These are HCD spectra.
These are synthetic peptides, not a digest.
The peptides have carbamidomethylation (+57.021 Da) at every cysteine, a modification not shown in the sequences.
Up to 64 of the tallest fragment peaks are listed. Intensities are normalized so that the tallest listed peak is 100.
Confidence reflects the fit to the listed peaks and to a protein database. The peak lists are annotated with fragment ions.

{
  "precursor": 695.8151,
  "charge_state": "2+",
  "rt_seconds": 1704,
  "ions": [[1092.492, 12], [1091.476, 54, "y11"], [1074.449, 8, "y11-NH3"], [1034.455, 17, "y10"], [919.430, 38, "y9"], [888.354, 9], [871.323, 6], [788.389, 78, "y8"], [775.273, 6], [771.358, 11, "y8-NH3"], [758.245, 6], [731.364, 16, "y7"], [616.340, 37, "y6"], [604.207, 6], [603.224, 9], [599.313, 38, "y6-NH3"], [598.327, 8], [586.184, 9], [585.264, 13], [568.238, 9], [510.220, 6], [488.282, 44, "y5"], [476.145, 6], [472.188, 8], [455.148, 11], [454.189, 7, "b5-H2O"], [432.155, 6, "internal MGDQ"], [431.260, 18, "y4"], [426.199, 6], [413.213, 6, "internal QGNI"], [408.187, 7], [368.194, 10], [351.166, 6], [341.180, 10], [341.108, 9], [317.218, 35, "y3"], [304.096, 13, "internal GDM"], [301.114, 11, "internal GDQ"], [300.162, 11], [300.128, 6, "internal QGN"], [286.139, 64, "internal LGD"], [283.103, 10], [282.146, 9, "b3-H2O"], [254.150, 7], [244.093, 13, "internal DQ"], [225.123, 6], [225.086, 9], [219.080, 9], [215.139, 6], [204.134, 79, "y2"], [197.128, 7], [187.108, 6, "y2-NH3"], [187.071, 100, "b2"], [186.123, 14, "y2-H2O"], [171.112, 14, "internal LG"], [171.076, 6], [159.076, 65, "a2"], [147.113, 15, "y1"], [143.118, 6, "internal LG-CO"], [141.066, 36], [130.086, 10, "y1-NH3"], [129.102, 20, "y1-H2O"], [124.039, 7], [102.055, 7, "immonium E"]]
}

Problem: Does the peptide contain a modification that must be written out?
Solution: No reportable modification.

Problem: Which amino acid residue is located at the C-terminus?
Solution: K, that is, lysine.

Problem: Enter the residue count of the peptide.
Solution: Its length is 14 residues.

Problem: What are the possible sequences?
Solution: GELGDMGDQGNIGK
Confidence in the match: 99%
Also possible: none in contention

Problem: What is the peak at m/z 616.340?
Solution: The peak at m/z 616.340 is assigned to y6, which represents the last 6 residues (QGNIGK), charge 1+.

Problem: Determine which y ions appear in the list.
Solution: y1, y2, y3, y4, y5, y6, y7, y8, y9, y10 and y11.

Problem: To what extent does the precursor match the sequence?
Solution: The calculated m/z is 695.8170, so the error is -2.7 ppm.

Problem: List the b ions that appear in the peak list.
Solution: b2.